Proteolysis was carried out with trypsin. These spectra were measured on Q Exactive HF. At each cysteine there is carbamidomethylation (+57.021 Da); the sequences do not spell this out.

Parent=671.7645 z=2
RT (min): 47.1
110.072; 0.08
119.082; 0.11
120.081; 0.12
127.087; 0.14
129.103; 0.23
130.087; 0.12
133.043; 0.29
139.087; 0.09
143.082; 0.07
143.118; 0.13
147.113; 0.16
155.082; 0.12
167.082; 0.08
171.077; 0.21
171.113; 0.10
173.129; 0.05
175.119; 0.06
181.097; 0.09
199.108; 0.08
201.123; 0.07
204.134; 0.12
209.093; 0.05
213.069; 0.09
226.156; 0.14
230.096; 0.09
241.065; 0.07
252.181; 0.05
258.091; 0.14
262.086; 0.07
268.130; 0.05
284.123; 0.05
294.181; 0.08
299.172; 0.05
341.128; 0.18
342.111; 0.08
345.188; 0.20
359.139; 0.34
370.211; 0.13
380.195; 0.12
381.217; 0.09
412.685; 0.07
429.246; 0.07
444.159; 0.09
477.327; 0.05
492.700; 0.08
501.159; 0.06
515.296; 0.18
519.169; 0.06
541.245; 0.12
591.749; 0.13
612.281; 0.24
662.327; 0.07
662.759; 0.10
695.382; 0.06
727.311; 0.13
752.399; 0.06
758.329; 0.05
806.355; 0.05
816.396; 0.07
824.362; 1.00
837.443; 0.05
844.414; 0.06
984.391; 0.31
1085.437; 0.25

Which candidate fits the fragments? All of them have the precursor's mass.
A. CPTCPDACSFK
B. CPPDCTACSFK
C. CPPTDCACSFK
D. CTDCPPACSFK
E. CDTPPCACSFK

Answer: A
b and y ions matched: 15 for A, 8 for B, 8 for C, 7 for D and 6 for E.

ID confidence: high, 99%
Fragment matches: {"imm F": 120.081, "y(1)-H2O": 129.103, "y(1)-NH3": 130.087, "a(1)": 133.043, "y(1)": 147.113, "int. PT-CO": 171.113, "int. PT-H2O": 181.097, "int. PT": 199.108, "a(2)": 230.096, "b(2)": 258.091, "int. TC": 262.086, "int. PDA": 284.123, "y(2)": 294.181, "b(3)-H2O": 341.128, "b(3)": 359.139, "y(3)": 381.217, "y(7)^2": 412.685, "int. CPDA": 444.159, "y(8)^2": 492.700, "b(4)-H2O": 501.159, "b(4)": 519.169, "y(4)": 541.245, "y(10)^2": 591.749, "y(5)": 612.281, "parent-H2O^2": 662.759, "y(6)": 727.311, "y(7)-H2O": 806.355, "y(7)": 824.362, "y(8)": 984.391, "y(9)": 1085.437}